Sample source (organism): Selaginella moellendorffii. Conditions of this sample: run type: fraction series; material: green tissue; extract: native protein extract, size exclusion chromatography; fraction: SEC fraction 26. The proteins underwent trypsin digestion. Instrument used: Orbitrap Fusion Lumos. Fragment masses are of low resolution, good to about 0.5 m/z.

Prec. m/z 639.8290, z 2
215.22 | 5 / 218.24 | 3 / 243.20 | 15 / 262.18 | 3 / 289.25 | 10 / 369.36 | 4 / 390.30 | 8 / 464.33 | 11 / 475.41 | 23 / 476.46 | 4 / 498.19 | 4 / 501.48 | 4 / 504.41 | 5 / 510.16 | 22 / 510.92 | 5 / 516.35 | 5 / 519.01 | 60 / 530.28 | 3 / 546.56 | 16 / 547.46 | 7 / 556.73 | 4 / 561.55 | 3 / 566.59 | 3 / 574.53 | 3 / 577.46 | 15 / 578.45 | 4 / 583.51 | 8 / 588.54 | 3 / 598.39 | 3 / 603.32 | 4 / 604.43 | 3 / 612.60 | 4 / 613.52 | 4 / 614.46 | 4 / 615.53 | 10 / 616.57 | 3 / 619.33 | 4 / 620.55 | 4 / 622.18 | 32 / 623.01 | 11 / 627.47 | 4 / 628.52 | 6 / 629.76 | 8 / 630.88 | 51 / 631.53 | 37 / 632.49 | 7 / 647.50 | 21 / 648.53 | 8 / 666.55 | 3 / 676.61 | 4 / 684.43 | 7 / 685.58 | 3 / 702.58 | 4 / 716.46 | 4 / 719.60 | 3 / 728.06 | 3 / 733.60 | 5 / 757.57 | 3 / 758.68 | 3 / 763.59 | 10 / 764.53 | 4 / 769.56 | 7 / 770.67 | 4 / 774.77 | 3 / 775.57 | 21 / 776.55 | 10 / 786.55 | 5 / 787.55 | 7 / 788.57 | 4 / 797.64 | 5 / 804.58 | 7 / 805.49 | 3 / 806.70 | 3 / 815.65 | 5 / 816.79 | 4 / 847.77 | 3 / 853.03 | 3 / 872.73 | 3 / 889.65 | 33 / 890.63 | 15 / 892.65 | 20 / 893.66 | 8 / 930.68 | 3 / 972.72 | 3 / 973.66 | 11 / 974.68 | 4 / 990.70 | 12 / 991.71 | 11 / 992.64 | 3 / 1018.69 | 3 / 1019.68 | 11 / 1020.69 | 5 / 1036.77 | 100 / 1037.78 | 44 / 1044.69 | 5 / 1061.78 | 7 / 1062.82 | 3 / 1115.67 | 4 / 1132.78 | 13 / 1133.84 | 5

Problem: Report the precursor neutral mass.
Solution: From (m/z − 1.00728) × 2 we get 1277.643 Da.

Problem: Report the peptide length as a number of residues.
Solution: The peptide is 11 residues long.

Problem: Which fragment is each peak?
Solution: 218.24 -> y2 +AK; 289.25 -> y3 +A; 475.41 -> y4 +W; 546.56 -> y5 +A; 647.50 -> y6 +T; 775.57 -> y7 +Q; 889.65 -> y8 +N; 1036.77 -> y9 +F; 519.01 -> y9^2+; 583.51 -> y10^2+ +E; 243.20 -> b2 +LE; 390.30 -> b3 +F; 504.41 -> b4 +N; 733.60 -> b6 +QT; 804.58 -> b7 +A; 990.70 -> b8 +W; 1061.78 -> b9 +A; 1132.78 -> b10 +A; 757.57 -> y7-H2O; 1018.69 -> y9-H2O; 1019.68 -> y9-NH3; 510.16 -> y9-H2O^2+; 614.46 -> b5-H2O; 615.53 -> b5-NH3; 716.46 -> b6-NH3; 786.55 -> b7-H2O; 787.55 -> b7-NH3; 972.72 -> b8-H2O; 973.66 -> b8-NH3; 1044.69 -> b9-NH3; 1115.67 -> b10-NH3; 215.22 -> a2; 630.88 -> precursor-H2O^2+; 547.46 -> y5 M+1; 616.57 -> b5-NH3 M+1; 648.53 -> y6 M+1; 776.55 -> y7 M+1; 788.57 -> b7-NH3 M+1; 805.49 -> b7 M+1; 890.63 -> y8 M+1; 974.68 -> b8-NH3 M+1; 1020.69 -> y9-NH3 M+1; 1037.78 -> y9 M+1; 1062.82 -> b9 M+1; 1133.84 -> b10 M+1

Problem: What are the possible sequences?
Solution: LEFNQTAWAAK
Match confidence: 99%